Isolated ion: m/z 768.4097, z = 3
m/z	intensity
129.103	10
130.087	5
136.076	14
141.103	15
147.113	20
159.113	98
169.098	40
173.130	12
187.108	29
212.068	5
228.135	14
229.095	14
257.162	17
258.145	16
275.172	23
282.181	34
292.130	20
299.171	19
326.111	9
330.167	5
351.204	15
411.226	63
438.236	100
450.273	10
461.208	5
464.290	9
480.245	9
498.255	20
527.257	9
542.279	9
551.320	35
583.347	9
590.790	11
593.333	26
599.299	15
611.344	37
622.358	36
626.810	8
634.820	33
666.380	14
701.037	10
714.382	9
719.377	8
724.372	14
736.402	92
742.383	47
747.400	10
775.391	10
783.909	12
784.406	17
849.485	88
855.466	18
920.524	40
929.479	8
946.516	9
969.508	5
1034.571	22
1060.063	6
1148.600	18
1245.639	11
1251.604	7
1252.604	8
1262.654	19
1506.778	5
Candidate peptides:
1. SVPALESLMLNNNALNAIYQK, very strong
Mods: none
Chemical formula: C101H167N27O32S
Cleavages seen: 13 of 20
Species: Homo sapiens
Matched peaks:
- y1-18, 129.10
- y1-17, 130.09
- imm. Y, 136.08
- y1, 147.11
- a2, 159.11
- b2-18, 169.10
- b2, 187.11
- internal LN, 228.14
- internal NN, 229.10
- y2-18, 257.16
- y2-17, 258.15
- y2, 275.17
- internal PAL, 282.18
- internal YQ, 292.13
- internal NAL, 299.17
- internal LES, 330.17
- internal PALE, 411.23
- y3, 438.24
- b5-18, 450.27
- internal ESLM, 461.21
- internal PALES, 498.26
- y4, 551.32
- internal PALESL, 611.34
- y5, 622.36
- y6-17, 719.38
- y6, 736.40
- y7, 849.49
- y8, 920.52
- y9, 1034.57
- y10, 1148.60
- y11, 1262.65
- y13, 1506.78

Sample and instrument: The sample material stems from Homo sapiens. Digest: trypsin. Fragmentation: HCD.